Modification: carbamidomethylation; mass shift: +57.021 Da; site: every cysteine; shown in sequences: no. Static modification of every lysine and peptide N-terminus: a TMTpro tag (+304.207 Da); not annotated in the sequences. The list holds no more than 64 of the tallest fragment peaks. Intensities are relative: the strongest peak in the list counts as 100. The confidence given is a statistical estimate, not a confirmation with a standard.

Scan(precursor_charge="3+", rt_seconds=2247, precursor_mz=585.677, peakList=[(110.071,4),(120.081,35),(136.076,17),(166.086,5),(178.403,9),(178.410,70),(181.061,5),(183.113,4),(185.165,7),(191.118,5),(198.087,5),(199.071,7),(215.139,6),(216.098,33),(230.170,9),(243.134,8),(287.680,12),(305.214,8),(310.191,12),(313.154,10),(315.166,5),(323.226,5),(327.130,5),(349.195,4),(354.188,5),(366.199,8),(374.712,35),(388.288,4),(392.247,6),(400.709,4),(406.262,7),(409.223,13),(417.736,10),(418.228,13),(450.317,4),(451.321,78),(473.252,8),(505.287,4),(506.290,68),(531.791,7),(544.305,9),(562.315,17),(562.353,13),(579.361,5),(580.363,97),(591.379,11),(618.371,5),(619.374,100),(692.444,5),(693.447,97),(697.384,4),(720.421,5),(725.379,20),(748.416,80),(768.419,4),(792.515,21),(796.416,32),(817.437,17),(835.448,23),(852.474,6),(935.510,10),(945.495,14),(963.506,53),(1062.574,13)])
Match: SNLESQVLEK
Confidence: very strong
Modifications: only the fixed ones
Molecular formula: C64[13C]14H133N15[15N]4O25
Monoisotopic mass: 1754.0071 Da
Share of listed intensity explained: 63%
Cleavages seen: 9 of 9
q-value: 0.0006
From protein: Tubulin-specific chaperone C (TBCC, Q15814)
Taxon: Homo sapiens
Neutral mass: 1754.009 Da
Termini: one end was not made by the enzyme
Order not fixed by the main ion series: none
Peaks accounted for: 198.087 -> internal SQ-H2O, 215.139 -> internal LE-CO, 216.098 -> internal SQ, 243.134 -> internal LE, 305.214 -> intact tag, 315.166 -> internal SQV, 392.247 -> b1, 451.321 -> y1, 506.290 -> b2, 562.353 -> y2-H2O, 580.363 -> y2, 591.379 -> a3, 619.374 -> b3, 693.447 -> y3, 720.421 -> a4, 748.416 -> b4, 792.515 -> y4, 817.437 -> b5-H2O, 835.448 -> b5, 935.510 -> a6, 945.495 -> b6-H2O, 963.506 -> b6, 1062.574 -> b7

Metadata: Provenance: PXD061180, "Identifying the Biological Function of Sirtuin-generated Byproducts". The origin of the sample is Homo sapiens. Sample details: strain: HCT116; material: cell lysate; extract: soluble fraction after 48-58 °C heat gradient; multiplexed treatments: water control, O-acetyl-ADP-ribose, ADP-ribose, nicotinamide, NAD, AMP (1 mM each). Peptides were generated by digestion with trypsin. Recorded with HCD fragmentation (instrument: Orbitrap Fusion Lumos).